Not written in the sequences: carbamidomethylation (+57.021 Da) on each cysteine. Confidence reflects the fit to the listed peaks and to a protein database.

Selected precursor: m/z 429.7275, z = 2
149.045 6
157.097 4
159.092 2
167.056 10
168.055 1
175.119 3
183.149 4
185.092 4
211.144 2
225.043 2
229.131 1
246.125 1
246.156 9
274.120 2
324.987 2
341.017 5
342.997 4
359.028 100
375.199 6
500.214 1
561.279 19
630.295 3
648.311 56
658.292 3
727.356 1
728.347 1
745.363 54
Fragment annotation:
175.119	y1
246.156	y2
375.199	y3
561.279	y4
648.311	y5
745.363	y6
211.144	b2
229.131	y2-NH3
630.295	y5-H2O
727.356	y6-H2O
183.149	a2
157.097	internal-PS-CO
185.092	internal-PS
246.125	internal-SW-CO
274.120	internal-SW
500.214	internal-PSWE
159.092	Imm-W
Match: LPSWEAR
How sure: 99%
Runners-up: n/a
Modified residues: none | Precursor mass error: +1.0 ppm | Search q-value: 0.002 | Observed mass: 857.440 Da

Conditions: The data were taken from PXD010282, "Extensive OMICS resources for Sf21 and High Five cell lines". The study covers Spodoptera frugiperda and Trichoplusia ni. Sample details: strain: High Five; material: cells; extract: tryptic peptides, high pH reversed-phase prefractionated; method: MaxQuant Andromeda peak list, HCD FTMS. Proteins were digested with trypsin. The peak lists were processed by MaxQuant, which moves fragments of known charge to their 1+ m/z.